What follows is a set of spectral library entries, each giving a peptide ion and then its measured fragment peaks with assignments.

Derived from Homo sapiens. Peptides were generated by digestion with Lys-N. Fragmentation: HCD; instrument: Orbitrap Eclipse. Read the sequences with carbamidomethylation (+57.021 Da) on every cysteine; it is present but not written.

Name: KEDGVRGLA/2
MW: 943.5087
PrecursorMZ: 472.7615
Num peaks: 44
129.089 2
129.102 45
195.111 1
213.123 6
222.123 1
229.026 3
240.133 8 b2-H2O
241.118 3 b2-NH3
246.181 1
258.144 2 b2
355.162 1 b3-H2O
363.186 1 b7-NH3++
373.171 3 b3
399.234 1 y4-NH3
405.725 3
414.240 6
416.259 2 y4
419.722 2 b8-NH3++
428.235 5 b8++
428.732 4
437.242 6
454.752 1
455.244 3
463.756 3 precursor-H2O++
464.247 32 precursor-NH3++
515.330 2 y5
557.267 2
572.349 42 y6
616.337 2
670.354 2 y7-NH3
687.376 64 y7
699.382 2
725.355 3 b7-NH3
727.369 2
745.376 3
798.414 8 y8-H2O
799.406 3
816.217 1
816.418 100 y8
817.602 1
826.401 7
827.414 2
838.462 1
844.414 2
Posterior probability: 99%